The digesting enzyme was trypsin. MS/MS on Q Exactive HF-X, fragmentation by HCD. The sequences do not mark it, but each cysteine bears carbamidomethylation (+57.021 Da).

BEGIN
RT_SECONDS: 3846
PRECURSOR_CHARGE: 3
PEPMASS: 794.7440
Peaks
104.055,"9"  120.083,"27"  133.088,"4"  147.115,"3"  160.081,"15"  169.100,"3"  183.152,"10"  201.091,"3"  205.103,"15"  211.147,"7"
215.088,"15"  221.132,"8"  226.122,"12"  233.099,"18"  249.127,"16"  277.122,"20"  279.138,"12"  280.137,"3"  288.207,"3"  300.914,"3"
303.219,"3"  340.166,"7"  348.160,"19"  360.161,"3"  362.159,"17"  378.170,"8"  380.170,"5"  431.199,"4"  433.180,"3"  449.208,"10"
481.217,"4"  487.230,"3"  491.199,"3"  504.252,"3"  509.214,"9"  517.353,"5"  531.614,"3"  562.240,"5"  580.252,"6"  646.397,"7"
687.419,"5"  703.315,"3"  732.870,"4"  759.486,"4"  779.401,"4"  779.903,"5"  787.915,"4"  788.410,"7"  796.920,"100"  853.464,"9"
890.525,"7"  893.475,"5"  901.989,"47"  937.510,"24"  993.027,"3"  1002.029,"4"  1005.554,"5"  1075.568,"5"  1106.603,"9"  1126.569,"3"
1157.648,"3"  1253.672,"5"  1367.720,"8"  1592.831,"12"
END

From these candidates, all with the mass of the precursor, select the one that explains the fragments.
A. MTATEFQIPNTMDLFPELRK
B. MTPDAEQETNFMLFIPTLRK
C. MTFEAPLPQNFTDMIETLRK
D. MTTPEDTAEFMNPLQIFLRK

MTFEAPLPQNFTDMIETLRK, choice C. A count of matched b and y ions gives 4 for A, 5 for B, 21 for C and 5 for D.

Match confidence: 99%
Peak assignments: imm(M) (104.06), imm(F) (120.08), y1 (147.12), internal AP (169.10), internal PL-CO (183.15), internal EA (201.09), a2 (205.10), internal PL (211.15), b2-H2O (215.09), internal TF-CO (221.13), internal PQ (226.12), b2 (233.10), internal TF (249.13), internal FE (277.12), y2 (303.22), internal PQN (340.17), internal FEA (348.16), internal DMI (360.16), b3-H2O (362.16), internal TFE (378.17), b3 (380.17), internal TFEA (449.21), a4 (481.22), b4-H2O (491.20), b4 (509.21), y4 (517.35), b5-H2O (562.24), b5 (580.25), y5 (646.40), internal PQNFTD (703.32), y6 (759.49), y13-H2O 2+ (787.92), y13-NH3 2+ (788.41), y13 2+ (796.92), y14 2+ (853.46), y7 (890.53), y15-NH3 2+ (893.48), y15 2+ (901.99), y16 2+ (937.51), y17-H2O 2+ (993.03), y17 2+ (1002.03), y8 (1005.55), y18 2+ (1075.57), y9 (1106.60), y10 (1253.67), y11 (1367.72), y13 (1592.83)